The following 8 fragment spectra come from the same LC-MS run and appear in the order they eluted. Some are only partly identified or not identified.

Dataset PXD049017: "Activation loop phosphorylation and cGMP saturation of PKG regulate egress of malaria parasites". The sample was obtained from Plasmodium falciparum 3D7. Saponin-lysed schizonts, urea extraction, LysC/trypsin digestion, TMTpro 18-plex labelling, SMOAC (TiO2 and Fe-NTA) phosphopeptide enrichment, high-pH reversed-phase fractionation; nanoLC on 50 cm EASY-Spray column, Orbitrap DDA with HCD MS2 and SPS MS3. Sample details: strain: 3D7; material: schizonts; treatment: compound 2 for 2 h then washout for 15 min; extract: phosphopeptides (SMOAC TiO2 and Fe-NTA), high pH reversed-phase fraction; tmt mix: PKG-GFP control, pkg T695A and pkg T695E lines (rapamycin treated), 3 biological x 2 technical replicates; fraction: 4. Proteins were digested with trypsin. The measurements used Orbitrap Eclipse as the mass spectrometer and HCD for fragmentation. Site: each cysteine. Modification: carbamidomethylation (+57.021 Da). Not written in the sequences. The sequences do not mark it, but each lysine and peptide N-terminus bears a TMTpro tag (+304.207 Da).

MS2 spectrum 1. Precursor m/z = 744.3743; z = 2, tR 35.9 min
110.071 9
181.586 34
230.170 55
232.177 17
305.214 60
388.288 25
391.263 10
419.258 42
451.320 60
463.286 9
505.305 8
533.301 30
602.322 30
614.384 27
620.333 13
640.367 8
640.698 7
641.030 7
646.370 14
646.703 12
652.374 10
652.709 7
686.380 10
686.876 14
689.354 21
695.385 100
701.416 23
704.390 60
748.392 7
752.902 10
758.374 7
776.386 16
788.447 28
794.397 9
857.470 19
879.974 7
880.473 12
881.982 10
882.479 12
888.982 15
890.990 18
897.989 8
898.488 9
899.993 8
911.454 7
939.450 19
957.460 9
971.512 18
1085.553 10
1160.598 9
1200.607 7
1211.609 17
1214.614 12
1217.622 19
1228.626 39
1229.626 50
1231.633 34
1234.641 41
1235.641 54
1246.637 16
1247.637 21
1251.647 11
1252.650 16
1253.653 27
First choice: NNS[+79.9663]SSYK
Reliability: low, 55%
Next best: NNSS[+79.9663]SYK (low, 40%)
Labelled peaks (first sequence): y1 451.320 | y2 614.384 | y3 701.416 | y4 788.447 | b1 419.258 | b2 533.301 | y5-H3PO4 857.470 | y6-H3PO4 971.512 | b3-H3PO4 602.322 | b4-H3PO4 689.354 | b5-H3PO4 776.386 | b6-H3PO4 939.450 | a1 391.263 | a2 505.305 | prec-H3PO4++ 695.385 | cleaved tag 305.214

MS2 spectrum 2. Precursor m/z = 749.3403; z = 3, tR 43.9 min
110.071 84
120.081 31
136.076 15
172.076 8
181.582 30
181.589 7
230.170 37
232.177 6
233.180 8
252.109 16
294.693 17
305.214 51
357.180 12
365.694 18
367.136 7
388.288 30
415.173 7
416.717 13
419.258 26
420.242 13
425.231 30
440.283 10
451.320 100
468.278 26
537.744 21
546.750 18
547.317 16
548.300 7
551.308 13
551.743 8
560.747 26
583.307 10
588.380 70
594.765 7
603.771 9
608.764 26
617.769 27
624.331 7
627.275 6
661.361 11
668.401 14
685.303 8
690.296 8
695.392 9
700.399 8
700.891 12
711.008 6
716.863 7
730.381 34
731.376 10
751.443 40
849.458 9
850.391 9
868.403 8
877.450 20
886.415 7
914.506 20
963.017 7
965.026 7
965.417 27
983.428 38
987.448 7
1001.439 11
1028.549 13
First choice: YSS[+79.9663]EDDHNYYHK
Reliability: low, 60%
Next best: YS[+79.9663]SEDDHNYYHK (low, 40%)
Organism: Plasmodium falciparum
Labelled peaks (first sequence): y1 451.320 | y2 588.380 | y2++ 294.693 | y3 751.443 | y4 914.506 | y5 1028.549 | y6++ 583.307 | b1 468.278 | b3-H3PO4 624.331 | b5-H3PO4 868.403 | b6-H3PO4 983.428 | b7-H3PO4++ 560.747 | b8-H3PO4++ 617.769 | a1 440.283 | internal HN 252.109 | internal DHN 367.136 | internal HNY 415.173 | Imm-H 110.071 | Imm-Y 136.076 | cleaved tag 305.214

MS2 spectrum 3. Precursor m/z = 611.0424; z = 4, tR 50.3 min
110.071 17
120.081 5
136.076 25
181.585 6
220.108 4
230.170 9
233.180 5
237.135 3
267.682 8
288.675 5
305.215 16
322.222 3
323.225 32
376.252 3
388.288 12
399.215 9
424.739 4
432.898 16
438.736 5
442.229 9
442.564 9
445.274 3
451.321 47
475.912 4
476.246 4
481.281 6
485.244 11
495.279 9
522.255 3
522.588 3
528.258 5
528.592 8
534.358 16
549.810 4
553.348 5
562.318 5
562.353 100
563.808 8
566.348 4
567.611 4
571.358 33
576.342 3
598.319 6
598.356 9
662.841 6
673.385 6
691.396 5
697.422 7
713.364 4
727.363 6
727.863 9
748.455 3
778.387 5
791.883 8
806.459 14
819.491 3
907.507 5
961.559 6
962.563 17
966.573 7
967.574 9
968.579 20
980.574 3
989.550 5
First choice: RDHYIHS[+79.9663]EEEYM[+15.9949]K
Reliability: very high, 99%
Mods: phosphorylation on S7 and oxidation on M12
Chemical formula: C91[13C]14H160N23[15N]4O35PS
Precursor mass error: +1.0 ppm
Organism: Plasmodium falciparum
Labelled peaks: y1 451.321 | y2 598.356 | b2 576.342 | b2++ 288.675 | b4++ 438.736 | b5 989.550 | b5++ 495.279 | b6++ 563.808 | y2-CH4SO 534.358 | y3-CH4SO 697.422 | b7-H3PO4++ 598.319 | b8-H3PO4++ 662.841 | b9-H3PO4++ 727.363 | b10-H3PO4++ 791.883 | a5 961.559 | Imm-H 110.071 | Imm-Y 136.076 | cleaved tag 305.215 | b9-H3PO4++ isotope 727.863

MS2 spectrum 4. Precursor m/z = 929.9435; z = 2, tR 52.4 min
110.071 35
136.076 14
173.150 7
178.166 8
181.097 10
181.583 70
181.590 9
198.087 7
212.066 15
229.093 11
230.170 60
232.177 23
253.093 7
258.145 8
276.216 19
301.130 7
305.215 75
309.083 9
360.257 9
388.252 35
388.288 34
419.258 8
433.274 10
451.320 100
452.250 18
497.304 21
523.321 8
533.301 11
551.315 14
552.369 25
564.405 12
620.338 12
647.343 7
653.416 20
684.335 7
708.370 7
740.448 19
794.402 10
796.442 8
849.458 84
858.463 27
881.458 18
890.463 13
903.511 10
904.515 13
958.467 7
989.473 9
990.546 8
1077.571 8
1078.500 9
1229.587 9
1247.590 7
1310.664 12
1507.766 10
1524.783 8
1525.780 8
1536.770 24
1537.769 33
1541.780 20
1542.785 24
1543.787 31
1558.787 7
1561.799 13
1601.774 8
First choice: M[+15.9949]YS[+79.9663]SSYSTTK
Reliability: high, 95%
Mods: oxidation on M1 and phosphorylation on S3
Chemical formula: C65[13C]14H126N13[15N]4O29PS
Precursor mass error: +0.4 ppm
Organism: Plasmodium falciparum
Labelled peaks: y1 451.320 | y2 552.369 | y3 653.416 | y4 740.448 | y5 903.511 | y6 990.546 | y7 1077.571 | b1 452.250 | b2-CH4SO 551.315 | b3-H3PO4 684.335 | Imm-Y 136.076 | cleaved tag 305.215

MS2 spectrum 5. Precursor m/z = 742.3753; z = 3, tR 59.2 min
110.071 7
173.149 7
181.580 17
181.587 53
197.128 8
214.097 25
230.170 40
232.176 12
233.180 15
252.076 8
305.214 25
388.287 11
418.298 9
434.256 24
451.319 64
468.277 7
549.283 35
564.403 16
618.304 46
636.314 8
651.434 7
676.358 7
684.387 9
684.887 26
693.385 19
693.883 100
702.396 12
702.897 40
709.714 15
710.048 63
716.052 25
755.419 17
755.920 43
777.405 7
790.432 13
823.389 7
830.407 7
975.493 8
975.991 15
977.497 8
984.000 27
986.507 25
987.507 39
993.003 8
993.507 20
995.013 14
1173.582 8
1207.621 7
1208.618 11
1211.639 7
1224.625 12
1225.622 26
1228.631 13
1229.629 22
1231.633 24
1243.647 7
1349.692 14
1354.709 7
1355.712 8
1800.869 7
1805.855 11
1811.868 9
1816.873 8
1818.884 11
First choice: EDS[+79.9663]PNTRFNESIK
Reliability: high, 90%
Next best: EDSPNT[+79.9663]RFNESIK (very low, 5%)
Mods: phosphorylation on S3
Chemical formula: C80[13C]14H152N21[15N]4O34P
Precursor mass error: +0.8 ppm
Organism: Plasmodium falciparum
Labelled peaks (first sequence): y1 451.319 | y2 564.403 | y3 651.434 | y10++ 755.419 | b1 434.256 | b2 549.283 | y11-NH3++ 830.407 | b3-H3PO4 618.304 | prec-H3PO4+++ 709.714 | cleaved tag 305.214

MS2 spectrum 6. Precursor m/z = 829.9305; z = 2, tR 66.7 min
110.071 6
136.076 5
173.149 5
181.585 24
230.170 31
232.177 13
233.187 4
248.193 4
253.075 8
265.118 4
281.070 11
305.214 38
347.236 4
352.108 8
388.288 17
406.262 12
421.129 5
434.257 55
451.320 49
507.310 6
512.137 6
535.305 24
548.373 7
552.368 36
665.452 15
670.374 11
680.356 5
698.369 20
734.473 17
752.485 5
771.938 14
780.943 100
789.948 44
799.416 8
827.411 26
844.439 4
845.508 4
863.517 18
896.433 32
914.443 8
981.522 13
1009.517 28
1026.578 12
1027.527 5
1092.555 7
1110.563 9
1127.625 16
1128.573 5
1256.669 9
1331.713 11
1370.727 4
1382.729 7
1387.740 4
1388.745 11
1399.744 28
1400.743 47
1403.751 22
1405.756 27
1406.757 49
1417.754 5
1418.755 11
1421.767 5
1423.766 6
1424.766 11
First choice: ETYES[+79.9663]ITK
Reliability: very high, 98%
Mods: phosphorylation on S5
Chemical formula: C58[13C]14H118N11[15N]4O26P
Precursor mass error: +0.2 ppm
Organism: Plasmodium falciparum
Labelled peaks: y1 451.320 | y2 552.368 | y3 665.452 | b1 434.257 | b2 535.305 | b3 698.369 | b4 827.411 | y4-H3PO4 734.473 | y5-H3PO4 863.517 | y6-H3PO4 1026.578 | y7-H3PO4 1127.625 | b3-H2O 680.356 | b5-H3PO4 896.433 | b6-H3PO4 1009.517 | b7-H3PO4 1110.563 | a1 406.262 | a2 507.310 | a3 670.374 | a4 799.416 | prec-H3PO4++ 780.943 | internal TY 265.118 | Imm-Y 136.076 | cleaved tag 305.214

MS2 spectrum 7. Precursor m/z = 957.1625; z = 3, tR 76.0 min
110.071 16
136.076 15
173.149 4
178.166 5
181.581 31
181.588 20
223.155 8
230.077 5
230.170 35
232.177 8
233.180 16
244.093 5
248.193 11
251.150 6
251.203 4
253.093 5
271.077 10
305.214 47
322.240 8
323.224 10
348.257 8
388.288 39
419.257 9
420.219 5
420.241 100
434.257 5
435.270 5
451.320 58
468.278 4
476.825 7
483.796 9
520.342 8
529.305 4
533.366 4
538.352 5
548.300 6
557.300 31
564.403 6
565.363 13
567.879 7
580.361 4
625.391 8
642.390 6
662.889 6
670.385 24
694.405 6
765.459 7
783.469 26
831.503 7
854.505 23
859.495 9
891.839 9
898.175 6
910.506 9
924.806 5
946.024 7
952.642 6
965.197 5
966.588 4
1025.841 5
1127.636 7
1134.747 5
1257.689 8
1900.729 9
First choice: KNDLASSVNDS[+79.9663]IENENK
Reliability: moderate, 75%
Next best: KNDLASS[+79.9663]VNDSIENENK (very low, 5%); KNDLAS[+79.9663]SVNDSIENENK (very low, 5%)
Organism: Plasmodium falciparum
Labelled peaks (first sequence): y1 451.320 | y2 565.363 | y3 694.405 | b3 966.588 | b3++ 483.796 | b7++ 662.889 | cleaved tag 305.214

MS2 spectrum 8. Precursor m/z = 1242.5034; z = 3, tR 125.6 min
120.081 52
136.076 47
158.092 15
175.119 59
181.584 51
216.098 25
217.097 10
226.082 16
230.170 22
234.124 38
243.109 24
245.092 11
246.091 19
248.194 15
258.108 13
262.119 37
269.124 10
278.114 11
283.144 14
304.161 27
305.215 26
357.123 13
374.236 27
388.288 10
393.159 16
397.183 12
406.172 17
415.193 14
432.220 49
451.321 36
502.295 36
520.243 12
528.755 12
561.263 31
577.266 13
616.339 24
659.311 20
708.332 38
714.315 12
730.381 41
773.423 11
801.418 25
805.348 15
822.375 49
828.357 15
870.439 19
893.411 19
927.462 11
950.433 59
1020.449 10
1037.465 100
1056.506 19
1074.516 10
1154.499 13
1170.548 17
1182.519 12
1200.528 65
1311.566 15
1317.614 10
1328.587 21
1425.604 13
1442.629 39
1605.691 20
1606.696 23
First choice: S[+79.9663]QNNAS[+79.9663]GENFSQMNFYNQYSGANFEQER
Reliability: moderate, 75%
Next best: S[+79.9663]QNNASGENFS[+79.9663]QMNFYNQYSGANFEQER (very low, 20%)
Organism: Plasmodium falciparum
Labelled peaks (first sequence): y1 175.119 | y2 304.161 | y3 432.220 | y4 561.263 | y5 708.332 | y6 822.375 | y7 893.411 | y8 950.433 | y9 1037.465 | y10 1200.528 | y11 1328.587 | y12 1442.629 | y13 1605.691 | b3 714.315 | b4 828.357 | y1-NH3 158.092 | y3-NH3 415.193 | y6-NH3 805.348 | y10-H2O 1182.519 | y11-NH3 1311.566 | y12-NH3 1425.604 | b2-H3PO4 502.295 | b3-H3PO4 616.339 | b4-H3PO4 730.381 | b5-H3PO4 801.418 | internal SQ 216.098 | internal NF-CO 234.124 | internal QN 243.109 | internal MN 246.091 | internal EQ 258.108 | internal NF 262.119 | internal YN 278.114 | internal MNF 393.159 | internal YNQ 406.172 | Imm-F 120.081 | Imm-Y 136.076 | cleaved tag 305.215 | y13 isotope 1606.696